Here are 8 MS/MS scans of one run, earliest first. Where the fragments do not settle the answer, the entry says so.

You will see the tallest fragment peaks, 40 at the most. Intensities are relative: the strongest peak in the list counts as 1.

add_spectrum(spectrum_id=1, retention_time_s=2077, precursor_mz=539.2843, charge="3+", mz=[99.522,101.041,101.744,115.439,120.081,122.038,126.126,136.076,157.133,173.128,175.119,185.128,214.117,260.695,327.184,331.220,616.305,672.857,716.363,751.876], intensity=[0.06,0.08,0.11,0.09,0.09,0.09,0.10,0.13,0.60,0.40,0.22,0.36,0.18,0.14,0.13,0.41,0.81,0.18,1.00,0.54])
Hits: {"LASINVENVETN[+0.9840]RR": 0.80, "LASINVEN[+0.9840]VETNRR": 0.05}
Same sequence; the site is what is uncertain.
Observed mass: 1614.831 Da
Ions assigned for the leading candidate: a2 (157.133); y1 (175.119); b2 (185.128); internal NV (214.117); y2 (331.220); y10++ (616.305); y12++ (716.363); y13++ (751.876)

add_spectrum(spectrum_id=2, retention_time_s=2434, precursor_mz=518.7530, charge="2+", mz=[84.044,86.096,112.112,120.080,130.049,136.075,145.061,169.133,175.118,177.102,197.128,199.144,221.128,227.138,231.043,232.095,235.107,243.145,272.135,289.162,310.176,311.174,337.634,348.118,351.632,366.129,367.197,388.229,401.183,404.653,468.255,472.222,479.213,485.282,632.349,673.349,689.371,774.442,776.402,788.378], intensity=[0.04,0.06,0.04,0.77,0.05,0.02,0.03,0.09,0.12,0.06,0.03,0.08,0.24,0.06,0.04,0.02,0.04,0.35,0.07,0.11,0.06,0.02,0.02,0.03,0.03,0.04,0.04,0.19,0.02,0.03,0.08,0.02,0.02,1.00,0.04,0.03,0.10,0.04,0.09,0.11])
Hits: {"TFDSYLYK": 0.45}
Observed mass: 1035.491 Da
Ions assigned: immonium L/I (86.096); immonium F (120.080); immonium Y (136.075); a2 (221.128); y2 (310.176); internal DSY-H2O (348.118); internal DSY (366.129); internal DSYL (479.213); y5 (673.349); y6 (788.378)

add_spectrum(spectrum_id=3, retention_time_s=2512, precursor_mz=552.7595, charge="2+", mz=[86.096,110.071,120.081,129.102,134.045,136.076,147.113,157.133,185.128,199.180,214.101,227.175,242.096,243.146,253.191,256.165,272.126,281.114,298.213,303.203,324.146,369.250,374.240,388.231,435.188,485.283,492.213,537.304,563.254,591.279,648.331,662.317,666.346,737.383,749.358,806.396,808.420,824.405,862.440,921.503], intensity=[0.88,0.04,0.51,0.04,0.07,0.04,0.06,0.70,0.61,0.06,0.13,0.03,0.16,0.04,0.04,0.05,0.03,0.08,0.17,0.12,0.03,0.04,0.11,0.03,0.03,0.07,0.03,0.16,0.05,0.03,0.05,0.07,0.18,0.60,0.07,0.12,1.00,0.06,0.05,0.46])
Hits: {"LAWHSAGTFD": 0.65}
Observed mass: 1103.504 Da
Ions assigned: immonium L/I (86.096); immonium H (110.071); immonium F (120.081); y1 (134.045); a2 (157.133); b2 (185.128); y2 (281.114); internal WH (324.146); y5-H2O (492.213); b6-H2O (648.331); b8-H2O (806.396); b8 (824.405)

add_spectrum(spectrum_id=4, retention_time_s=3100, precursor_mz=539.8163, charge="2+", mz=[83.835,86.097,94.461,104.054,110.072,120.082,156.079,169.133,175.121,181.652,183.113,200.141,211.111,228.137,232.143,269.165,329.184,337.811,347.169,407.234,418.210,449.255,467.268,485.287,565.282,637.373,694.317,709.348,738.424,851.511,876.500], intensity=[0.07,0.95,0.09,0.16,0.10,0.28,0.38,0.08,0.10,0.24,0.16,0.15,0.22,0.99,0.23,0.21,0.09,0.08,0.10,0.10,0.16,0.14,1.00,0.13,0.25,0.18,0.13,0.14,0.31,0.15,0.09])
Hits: {"LNITAVPTLH": 0.99}
Modifications: none
Molecular formula: C49H83N13O14
Share of listed intensity explained: 66%
Observed mass: 1077.618 Da
Ions assigned: immonium L/I (86.097); immonium H (110.072); y1 (156.079); a2 (200.141); b2-NH3 (211.111); b2 (228.137); y2 (269.165); internal NIT (329.184); y4-H2O (449.255); y4 (467.268); y6 (637.373); y7 (738.424); y8 (851.511)

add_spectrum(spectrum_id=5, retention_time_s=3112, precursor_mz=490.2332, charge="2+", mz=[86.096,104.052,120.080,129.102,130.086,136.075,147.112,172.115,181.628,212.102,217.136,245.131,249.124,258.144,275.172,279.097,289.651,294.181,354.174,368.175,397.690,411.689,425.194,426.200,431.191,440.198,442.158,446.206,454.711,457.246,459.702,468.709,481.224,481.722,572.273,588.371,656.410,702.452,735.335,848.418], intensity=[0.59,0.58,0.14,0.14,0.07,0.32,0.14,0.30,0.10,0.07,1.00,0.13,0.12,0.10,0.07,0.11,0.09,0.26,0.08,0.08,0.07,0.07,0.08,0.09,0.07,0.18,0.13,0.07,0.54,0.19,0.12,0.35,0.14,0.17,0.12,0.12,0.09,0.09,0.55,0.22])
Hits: {"MLYDYFK": 0.99}
Modifications: none
Molecular formula: C48H66N8O12S
Share of listed intensity explained: 64%
Observed mass: 978.452 Da
Ions assigned: immonium L/I (86.096); immonium M (104.052); immonium F (120.080); y1-H2O (129.102); y1-NH3 (130.086); immonium Y (136.075); y1 (147.112); a2 (217.136); b2 (245.131); internal YD (279.097); y2 (294.181); y5++ (368.175); internal YDY (442.158); y3 (457.246); parent-H2O++ (481.224); parent-NH3++ (481.722); y4 (572.273); y5 (735.335); y6 (848.418)

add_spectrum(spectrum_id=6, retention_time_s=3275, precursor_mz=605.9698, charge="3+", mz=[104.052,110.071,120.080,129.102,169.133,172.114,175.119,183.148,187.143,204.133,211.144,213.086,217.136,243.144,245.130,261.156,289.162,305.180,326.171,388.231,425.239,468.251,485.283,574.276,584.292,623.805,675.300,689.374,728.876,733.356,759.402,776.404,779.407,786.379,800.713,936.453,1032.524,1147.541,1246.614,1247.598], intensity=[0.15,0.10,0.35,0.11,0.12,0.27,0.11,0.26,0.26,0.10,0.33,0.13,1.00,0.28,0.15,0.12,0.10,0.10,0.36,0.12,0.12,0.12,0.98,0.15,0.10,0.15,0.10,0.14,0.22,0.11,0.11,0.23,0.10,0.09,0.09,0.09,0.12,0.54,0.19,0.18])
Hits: {"MIDPLVN[+0.9840]DLAQHYTGK": 0.98}
Modifications: deamidation on N7
Molecular formula: C80H126N20O26S
Share of listed intensity explained: 46%
Observed mass: 1814.888 Da
Ions assigned: immonium M (104.052); immonium H (110.071); y1-H2O (129.102); y2 (204.133); a2 (217.136); b2 (245.130); y3 (305.180); internal IDP (326.171); internal DPLV (425.239); y4 (468.251); y10++ (574.276); y11++ (623.805); y13++ (728.876); y6 (733.356); y14++ (786.379); y9 (1032.524); y10 (1147.541); y11 (1246.614)

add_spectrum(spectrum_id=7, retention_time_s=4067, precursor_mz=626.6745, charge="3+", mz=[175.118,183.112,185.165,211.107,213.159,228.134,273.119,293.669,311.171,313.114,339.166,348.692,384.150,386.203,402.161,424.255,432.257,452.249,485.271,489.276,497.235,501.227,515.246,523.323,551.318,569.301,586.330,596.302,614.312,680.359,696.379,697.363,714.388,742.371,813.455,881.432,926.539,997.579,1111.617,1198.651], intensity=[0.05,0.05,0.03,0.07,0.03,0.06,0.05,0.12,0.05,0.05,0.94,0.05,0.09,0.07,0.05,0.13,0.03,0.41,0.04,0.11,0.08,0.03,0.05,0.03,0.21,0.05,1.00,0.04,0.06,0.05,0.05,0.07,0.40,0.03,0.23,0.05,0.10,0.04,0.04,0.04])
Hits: {"IAAAASTSRSSPSATDVKR isolated at M+2": 0.35}
Observed mass: 1877.002 Da (M+2 peak)
Ions assigned: b7 (586.330); b15++ (680.359); y13++ (696.379)

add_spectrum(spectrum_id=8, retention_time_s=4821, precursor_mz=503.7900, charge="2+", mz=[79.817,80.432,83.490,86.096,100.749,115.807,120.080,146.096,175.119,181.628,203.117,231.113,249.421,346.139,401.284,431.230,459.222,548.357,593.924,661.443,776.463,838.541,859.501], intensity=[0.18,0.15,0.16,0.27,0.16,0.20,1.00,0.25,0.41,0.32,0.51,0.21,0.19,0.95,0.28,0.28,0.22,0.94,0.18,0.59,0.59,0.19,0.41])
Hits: {"[+26.0157]-FGDLFLLR": 0.55}
Observed mass: 1005.565 Da
Ions assigned: immonium L/I (86.096); immonium F (120.080); a1 (146.096); y1 (175.119); a2 (203.117); b2 (231.113); b3 (346.139); y3 (401.284); a4 (431.230); b4 (459.222); y4 (548.357); y5 (661.443); y6 (776.463)

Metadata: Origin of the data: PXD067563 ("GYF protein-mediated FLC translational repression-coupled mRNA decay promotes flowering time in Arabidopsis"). Organism of origin: Arabidopsis thaliana. Experimental condition: material: seedlings; time: 1 week old; genotype: wild type; treatment: GFP-Trap pull-down; extract: GFP-Trap immunoprecipitate, on-bead digest. Peptides were generated by digestion with trypsin. Instrument: Orbitrap Eclipse (fragmentation by HCD).